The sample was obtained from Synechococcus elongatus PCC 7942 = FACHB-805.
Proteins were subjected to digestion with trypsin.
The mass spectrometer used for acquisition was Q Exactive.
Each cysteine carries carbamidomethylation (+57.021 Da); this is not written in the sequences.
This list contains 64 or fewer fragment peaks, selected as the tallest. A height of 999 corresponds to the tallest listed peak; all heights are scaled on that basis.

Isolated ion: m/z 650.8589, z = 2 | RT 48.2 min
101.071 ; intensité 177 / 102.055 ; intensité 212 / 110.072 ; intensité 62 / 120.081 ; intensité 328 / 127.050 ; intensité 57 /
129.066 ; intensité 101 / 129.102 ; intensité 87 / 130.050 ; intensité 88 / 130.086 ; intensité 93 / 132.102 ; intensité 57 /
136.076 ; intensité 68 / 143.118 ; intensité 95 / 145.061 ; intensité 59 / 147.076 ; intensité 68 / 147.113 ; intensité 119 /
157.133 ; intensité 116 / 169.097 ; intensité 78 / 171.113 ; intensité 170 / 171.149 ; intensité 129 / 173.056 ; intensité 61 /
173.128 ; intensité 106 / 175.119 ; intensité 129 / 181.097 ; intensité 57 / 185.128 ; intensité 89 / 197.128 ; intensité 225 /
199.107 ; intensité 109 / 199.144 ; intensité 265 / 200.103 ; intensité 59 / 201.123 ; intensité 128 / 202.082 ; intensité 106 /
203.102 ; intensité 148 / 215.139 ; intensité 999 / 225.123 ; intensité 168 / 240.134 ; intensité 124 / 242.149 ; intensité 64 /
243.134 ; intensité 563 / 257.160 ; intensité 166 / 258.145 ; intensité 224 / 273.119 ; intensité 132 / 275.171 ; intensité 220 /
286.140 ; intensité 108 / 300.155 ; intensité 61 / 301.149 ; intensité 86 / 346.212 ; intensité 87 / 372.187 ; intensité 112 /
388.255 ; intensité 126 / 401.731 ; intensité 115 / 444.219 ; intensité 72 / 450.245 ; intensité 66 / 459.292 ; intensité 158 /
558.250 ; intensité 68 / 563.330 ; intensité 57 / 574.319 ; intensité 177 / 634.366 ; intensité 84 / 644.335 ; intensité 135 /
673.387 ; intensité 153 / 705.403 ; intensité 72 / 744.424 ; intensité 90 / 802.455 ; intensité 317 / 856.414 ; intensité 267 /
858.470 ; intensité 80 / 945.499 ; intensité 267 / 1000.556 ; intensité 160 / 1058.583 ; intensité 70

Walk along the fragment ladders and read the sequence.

A neutral mass of 1299.703 Da follows from the precursor at m/z 650.8589 with charge 2+.

Reading the y ions from the C-terminus, with water plus a proton (19.018) as the start:
y1 147.113: +128.095 = K
y2 275.171: +128.058 = Q
y3 388.255: +113.084 = L/I
y4 459.292: +71.037 = A
y5 574.319: +115.027 = D
y6 673.387: +99.068 = V
y7 744.424: +71.037 = A
y8 858.470: +114.046 = N
y9 945.499: +87.029 = S
y10 1058.583: +113.084 = L/I
Gap between the last y ion and the whole peptide (MH+): 242.13 = a gap consistent with E + L/I, or K + N

These singly charged ions give only part of the sequence: {242.13}LSNAVDALQK. Leu and Ile weigh the same, so both are written L.

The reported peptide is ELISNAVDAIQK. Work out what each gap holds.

EL weighs 242.127, for the gap of 242.13.
The peptide's calculated mass is 1299.703 Da.

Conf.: confident
Fragment matches:
147.11,y1
275.17,y2
388.26,y3
459.29,y4
574.32,y5
673.39,y6
744.42,y7
858.47,y8
945.50,y9
1058.58,y10
243.13,b2
129.10,y1-H2O
130.09,y1-NH3
257.16,y2-H2O
258.15,y2-NH3
225.12,b2-H2O
102.06,a1
215.14,a2
143.12,int(AV-CO)
157.13,int(AI-CO)
171.11,int(AV)
173.13,int(IS-CO)
185.13,int(AI)
201.12,int(IS)
202.08,int(SN)
242.15,int(IQ)
273.12,int(SNA)
286.14,int(AVD)
300.16,int(DAI)
372.19,int(SNAV)
101.07,imm. Q